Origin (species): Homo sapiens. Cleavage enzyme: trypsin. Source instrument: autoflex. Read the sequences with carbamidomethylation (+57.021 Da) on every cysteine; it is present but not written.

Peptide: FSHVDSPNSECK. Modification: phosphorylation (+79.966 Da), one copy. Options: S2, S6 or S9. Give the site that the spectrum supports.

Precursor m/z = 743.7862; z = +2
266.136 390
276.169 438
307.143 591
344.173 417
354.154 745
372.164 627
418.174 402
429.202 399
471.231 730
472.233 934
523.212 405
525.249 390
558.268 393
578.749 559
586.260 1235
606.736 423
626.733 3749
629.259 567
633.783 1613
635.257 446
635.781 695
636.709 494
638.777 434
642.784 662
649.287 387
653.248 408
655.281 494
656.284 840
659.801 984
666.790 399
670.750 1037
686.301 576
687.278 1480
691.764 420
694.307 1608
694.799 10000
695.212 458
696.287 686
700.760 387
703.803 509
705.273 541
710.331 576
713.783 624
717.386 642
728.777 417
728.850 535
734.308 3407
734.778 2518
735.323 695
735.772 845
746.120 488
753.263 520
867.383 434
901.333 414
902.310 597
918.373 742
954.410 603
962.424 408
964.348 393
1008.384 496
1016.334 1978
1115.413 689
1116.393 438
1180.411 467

Ion evidence (y4 at 523.212, y6 at 734.308 and b6 at 753.263) fits S6, not S9. There is a fit between b5 at 586.260, y10++ at 626.733 and y8 at 1016.334 and S6, and none between b5 at 586.260, y10++ at 626.733 and y8 at 1016.334 and S2. The answer is S6, corresponding to FSHVDS(+79.97)PNSECK.

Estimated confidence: 0.99
Assignments:
| m/z | ion |
|---|---|
| 307.143 | y2 |
| 523.212 | y4 |
| 734.308 | y6 |
| 1016.334 | y8 |
| 1115.413 | y9 |
| 626.733 | y10++ |
| 372.164 | b3 |
| 471.231 | b4 |
| 586.260 | b5 |
| 753.263 | b6 |
| 964.348 | b8 |
| 1180.411 | b10 |
| 418.174 | y3-H2O |
| 918.373 | y8-H3PO4 |
| 354.154 | b3-H2O |
| 655.281 | b6-H3PO4 |
| 344.173 | a3 |
| 694.799 | precursor-H3PO4++ |
| 734.778 | precursor-H2O++ |